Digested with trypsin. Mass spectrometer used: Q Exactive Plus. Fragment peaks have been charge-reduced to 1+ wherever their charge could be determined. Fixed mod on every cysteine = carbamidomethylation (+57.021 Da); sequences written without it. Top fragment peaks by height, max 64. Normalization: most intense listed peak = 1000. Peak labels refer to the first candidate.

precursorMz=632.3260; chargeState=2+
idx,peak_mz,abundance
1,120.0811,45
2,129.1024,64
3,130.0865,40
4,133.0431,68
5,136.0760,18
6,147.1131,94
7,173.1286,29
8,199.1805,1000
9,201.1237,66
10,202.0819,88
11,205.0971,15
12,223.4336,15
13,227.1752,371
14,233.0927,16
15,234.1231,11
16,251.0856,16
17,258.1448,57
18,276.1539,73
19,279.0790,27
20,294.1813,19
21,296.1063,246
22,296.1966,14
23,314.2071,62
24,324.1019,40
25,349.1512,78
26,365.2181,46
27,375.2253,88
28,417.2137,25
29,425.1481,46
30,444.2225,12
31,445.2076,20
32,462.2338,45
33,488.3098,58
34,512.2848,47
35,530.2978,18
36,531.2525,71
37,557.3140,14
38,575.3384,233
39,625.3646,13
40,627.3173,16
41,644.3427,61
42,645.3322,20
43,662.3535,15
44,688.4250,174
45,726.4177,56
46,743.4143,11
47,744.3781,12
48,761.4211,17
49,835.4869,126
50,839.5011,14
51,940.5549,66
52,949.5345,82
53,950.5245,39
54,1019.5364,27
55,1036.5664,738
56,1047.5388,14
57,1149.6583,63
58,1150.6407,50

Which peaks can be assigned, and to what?
147.1131 y1 +K, 294.1813 y2 +F, 365.2181 y3 +A, 512.2848 y4 +F, 625.3646 y5 +L, 726.4177 y6 +T, 839.5011 y7 +L, 940.5549 y8 +T, 324.1019 b2 +CY, 425.1481 b3 +T, 129.1024 y1-18, 130.0865 y1-17, 133.0431 a1, 296.1063 a2, 120.0811 imm. F, 136.0760 imm. Y

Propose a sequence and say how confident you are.
CYTLTLFAFK (99%)

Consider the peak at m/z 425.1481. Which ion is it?
m/z 425.1481: b3, the first 3 residues (CYT), charge 1+.

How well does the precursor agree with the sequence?
That is an error of +0.4 ppm, since the calculated m/z is 632.3257.